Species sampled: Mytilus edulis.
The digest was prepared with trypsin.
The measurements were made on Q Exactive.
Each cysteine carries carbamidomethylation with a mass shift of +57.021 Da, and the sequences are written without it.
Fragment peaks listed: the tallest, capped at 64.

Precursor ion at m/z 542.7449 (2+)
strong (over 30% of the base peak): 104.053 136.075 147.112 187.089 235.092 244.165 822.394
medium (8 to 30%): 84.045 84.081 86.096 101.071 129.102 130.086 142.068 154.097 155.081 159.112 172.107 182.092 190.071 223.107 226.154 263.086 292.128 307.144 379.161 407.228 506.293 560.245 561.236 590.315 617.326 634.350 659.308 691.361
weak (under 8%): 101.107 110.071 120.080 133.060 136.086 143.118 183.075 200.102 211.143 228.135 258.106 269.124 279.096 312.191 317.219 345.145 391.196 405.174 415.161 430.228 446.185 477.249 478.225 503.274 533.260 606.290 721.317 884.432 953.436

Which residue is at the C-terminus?
Lysine, i.e. K.

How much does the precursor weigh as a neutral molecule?
First m/z − 1.00728, then × 2: 1083.475 Da.

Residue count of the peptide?
It contains 10 residues.

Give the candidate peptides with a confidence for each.
MMMTSGEAVK
Probability: 99%
Also possible: none close

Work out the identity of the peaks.
imm M: 104.05
y8: 822.39
y1: 147.11
a2: 235.09
y1-H2O: 129.10
imm E-H2O: 84.05
imm K-NH3: 84.08
y7: 691.36
y1-NH3: 130.09
b2: 263.09
y6: 590.32
y9: 953.44
int. GEA: 258.11
y3: 317.22
imm K: 101.11
y5: 503.27

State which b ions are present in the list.
b2.

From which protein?
ADP/ATP translocase (MEDL_43957, A0A8S3TBB4), residues 261 to 270.

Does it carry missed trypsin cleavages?
Missed cleavages: none.